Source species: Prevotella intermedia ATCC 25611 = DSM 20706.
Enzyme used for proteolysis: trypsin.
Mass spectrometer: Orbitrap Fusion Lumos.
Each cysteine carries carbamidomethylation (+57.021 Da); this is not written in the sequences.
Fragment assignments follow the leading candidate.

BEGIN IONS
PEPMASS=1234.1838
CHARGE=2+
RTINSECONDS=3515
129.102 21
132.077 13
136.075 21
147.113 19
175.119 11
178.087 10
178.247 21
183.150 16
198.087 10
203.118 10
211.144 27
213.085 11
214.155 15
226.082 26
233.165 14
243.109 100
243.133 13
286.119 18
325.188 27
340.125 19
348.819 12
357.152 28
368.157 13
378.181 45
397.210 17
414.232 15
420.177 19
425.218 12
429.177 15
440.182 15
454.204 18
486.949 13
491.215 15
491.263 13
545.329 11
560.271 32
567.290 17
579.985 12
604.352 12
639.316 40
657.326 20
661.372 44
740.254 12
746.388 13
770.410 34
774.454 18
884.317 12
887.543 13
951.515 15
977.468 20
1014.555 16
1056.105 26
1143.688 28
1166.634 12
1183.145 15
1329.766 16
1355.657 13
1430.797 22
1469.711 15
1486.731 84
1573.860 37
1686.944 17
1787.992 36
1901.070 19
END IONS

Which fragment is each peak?
- y1, 147.113
- y3, 378.181
- y4, 491.263
- y5, 604.352
- y6, 661.372
- y7, 774.454
- y8, 887.543
- y10, 1143.688
- y12, 1329.766
- y13, 1430.797
- y14, 1573.860
- y15, 1686.944
- y16, 1787.992
- y17, 1901.070
- y19++, 1056.105
- b2, 243.109
- b3, 357.152
- b4, 454.204
- b5, 567.290
- y1-H2O, 129.102
- b2-NH3, 226.082
- b3-NH3, 340.125
- int(PI-CO), 183.150
- int(PI), 211.144
- int(NPI), 325.188

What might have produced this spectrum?
NQNPIITLE(+14.02)TADKQLLGLICAK
Chance of being right: 0.90
Other candidates: none

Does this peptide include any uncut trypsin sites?
Missed after K13; count 1.

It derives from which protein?
Large ribosomal subunit protein uL6 (rplF, A0A2A6EDS4), residues 134 to 155.